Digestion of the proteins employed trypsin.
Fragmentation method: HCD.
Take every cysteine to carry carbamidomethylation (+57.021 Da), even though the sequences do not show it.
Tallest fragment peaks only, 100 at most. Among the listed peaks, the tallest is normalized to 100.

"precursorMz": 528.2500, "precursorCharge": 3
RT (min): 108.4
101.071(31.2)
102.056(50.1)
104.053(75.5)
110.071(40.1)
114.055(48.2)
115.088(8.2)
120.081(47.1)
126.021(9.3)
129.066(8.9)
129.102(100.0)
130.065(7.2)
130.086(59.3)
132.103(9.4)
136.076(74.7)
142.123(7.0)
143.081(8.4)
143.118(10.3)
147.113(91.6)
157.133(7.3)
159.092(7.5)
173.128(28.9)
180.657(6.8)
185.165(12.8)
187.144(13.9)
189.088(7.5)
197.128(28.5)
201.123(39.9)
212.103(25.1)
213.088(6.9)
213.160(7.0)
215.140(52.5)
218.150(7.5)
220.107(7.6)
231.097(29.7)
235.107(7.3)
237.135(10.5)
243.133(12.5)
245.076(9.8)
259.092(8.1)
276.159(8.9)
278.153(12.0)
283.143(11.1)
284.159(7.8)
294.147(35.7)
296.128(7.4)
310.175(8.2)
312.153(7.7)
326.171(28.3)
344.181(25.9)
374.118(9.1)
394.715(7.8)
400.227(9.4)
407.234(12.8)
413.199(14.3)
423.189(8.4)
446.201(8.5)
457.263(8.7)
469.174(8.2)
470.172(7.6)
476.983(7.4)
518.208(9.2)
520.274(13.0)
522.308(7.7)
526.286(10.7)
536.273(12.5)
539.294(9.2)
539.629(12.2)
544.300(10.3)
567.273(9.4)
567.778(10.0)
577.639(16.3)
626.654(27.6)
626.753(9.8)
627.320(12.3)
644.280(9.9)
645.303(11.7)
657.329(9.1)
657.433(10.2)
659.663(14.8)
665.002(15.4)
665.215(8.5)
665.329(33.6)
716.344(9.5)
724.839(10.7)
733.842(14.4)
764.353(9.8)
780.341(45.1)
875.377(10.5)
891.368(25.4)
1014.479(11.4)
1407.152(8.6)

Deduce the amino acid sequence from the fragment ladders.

Neutral mass 1581.728 Da (precursor m/z 528.2500, 3+).

y fragments, read from the C-terminus, starting with one water and one proton (19.018):
y1 147.113: +128.095 = K
y2 294.147: +147.034 = M(+15.99)
y3 407.234: +113.087 = L/I
y4 536.273: +129.039 = E
y5 665.329: +129.056 = E
y6 780.341: +115.012 = D
Delta (MH+ - last y): 802.39 = a stretch of undetermined residues

b series, read from the N-terminus, starting from a proton (1.007):
b2 215.140: +214.133 = perhaps L/I + T (order unknown)
b3 344.181: +129.041 = E
b4 457.263: +113.082 = L/I
b5 544.300: +87.037 = S

Given the precursor mass, the b ion at 544.300 and the y ion at 780.341 break bonds that are 259.10 apart: perhaps C(+57.02) + V, or M + Q (order unknown)

Partial sequence: [214.133]ELS[259.10]DEELM[Oxidation]K. Each L may be isoleucine.

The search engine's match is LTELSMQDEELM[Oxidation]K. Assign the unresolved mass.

LT accounts for the 214.133 gap (calc. 214.132).
MQ accounts for the 259.10 gap (calc. 259.099).
Whole peptide: calculated 1581.727 Da, measured 1581.728.

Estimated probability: 0.99
Labelled peaks: 129.102: y1-H2O | 147.113: y1 | 104.053: imm. M | 130.086: y1-NH3 | 215.140: b2 | 102.056: imm. E | 780.341: y6 | 294.147: y2 | 665.329: y5 | 101.071: imm. Q | 197.128: b2-H2O | 326.171: b3-H2O | 344.181: b3 | 891.368: y7-NH3 | 187.144: a2 | 407.234: y3 | 536.273: y4 | 526.286: b5-H2O | 544.300: b5 | 716.344: y6-CH4SO | 657.329: b6-H2O | 374.118: int(DEE) | 457.263: b4